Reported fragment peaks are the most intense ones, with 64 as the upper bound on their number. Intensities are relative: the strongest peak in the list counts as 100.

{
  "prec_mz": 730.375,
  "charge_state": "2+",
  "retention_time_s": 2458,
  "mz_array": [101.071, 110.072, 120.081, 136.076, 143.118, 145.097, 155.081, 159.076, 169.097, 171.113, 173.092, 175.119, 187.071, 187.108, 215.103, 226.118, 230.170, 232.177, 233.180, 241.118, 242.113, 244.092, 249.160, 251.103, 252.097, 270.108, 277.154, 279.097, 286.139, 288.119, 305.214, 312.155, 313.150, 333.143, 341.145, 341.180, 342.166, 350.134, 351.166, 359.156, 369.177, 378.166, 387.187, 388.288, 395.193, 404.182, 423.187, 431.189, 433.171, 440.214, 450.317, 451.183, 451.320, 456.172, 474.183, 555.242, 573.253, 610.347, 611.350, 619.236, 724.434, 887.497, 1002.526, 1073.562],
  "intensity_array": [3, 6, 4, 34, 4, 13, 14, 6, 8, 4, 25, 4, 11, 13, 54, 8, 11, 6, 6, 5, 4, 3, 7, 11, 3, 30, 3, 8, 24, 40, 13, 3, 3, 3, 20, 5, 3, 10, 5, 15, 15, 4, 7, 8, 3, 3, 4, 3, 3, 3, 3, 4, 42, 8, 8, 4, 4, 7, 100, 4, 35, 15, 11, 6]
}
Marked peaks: y1 +K[TMTpro] 451.320 | y2 +C[Carbamidomethyl] 611.350 | y3 +I 724.434 | y4 +Y 887.497 | y5 +D 1002.526 | y6 +A 1073.562 | b2 +VD 215.103 | b3 +A 286.139 | b4 +T 387.187 | b6 +AD 573.253 | b4-H2O 369.177 | b5-H2O 440.214 | b6-H2O 555.242 | a2 187.108 | internal-AT-CO 145.097 | internal-AT-H2O 155.081 | internal-DA-CO 159.076 | internal-AT 173.092 | internal-DA 187.071 | internal-YI-CO 249.160 | internal-DY-CO 251.103 | internal-DAT-H2O 270.108 | internal-YI 277.154 | internal-DY 279.097 | internal-DAT 288.119 | internal-ADY 350.134 | internal-DATA 359.156 | internal-TADY 451.183 | imm(Y) 136.076 | cleaved tag 305.214
Proposed peptide: VDATADYIC[Carbamidomethyl]K[TMTpro]
Match confidence: 99%
Elemental formula: C57[13C]7H103N13[15N]2O21S; Monoisotopic mass: 1458.7349 Da; Explained intensity: 76%; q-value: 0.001; Taxon: Homo sapiens; Observed mass: 1458.735 Da

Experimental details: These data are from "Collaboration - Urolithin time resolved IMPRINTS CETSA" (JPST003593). Derived from Homo sapiens. Recorded for this sample: strain: HEK293; material: cells; fraction: 2. Cleaved with trypsin. Instrument used: Q Exactive. Fragmentation used: HCD.